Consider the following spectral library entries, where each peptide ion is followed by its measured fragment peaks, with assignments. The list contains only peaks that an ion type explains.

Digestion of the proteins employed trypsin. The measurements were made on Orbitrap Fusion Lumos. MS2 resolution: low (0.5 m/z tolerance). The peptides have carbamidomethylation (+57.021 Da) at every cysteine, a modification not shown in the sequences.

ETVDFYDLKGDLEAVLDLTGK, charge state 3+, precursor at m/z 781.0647
120.11 77 immonium F
136.16 58 immonium Y
204.18 38 y2
231.19 47 b2
305.25 47 y3
418.22 45 y4
427.17 88 b4-H2O
428.08 34 b4-H2O M+1
533.19 50 y5
574.23 42 b5-H2O
646.37 75 y6
679.99 51 y13^2
745.38 45 y7
816.42 51 y8
945.55 31 y9
1006.80 100 y18^2
Assignment confidence: 99%

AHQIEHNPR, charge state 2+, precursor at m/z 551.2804
110.10 17 immonium H
175.13 15 y1
181.15 21 a2
192.11 25 b2-NH3
209.18 100 b2
272.31 13 y2
337.18 33 b3
386.26 9 y3
523.28 17 y4
652.36 19 y5
765.48 19 y6
893.49 24 y7
Assignment confidence: 99%

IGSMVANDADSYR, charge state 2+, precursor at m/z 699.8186
104.17 6 immonium M
143.24 6 a2
171.17 17 b2
175.17 8 y1
240.22 16 b3-H2O
258.19 45 b3
361.23 5 a4
371.22 8 b4-H2O
389.23 8 b4
425.28 31 y3
460.31 8 a5
540.29 8 y4
611.37 30 y5
726.38 14 y6
823.34 4 y7-NH3
840.37 38 y7
894.37 5 y8-NH3
911.45 100 y8
912.42 15 y8 M+1
1010.53 40 y9
1011.50 6 y9 M+1
1141.45 7 y10
1228.55 5 y11
1285.62 8 y12
Assignment confidence: 99%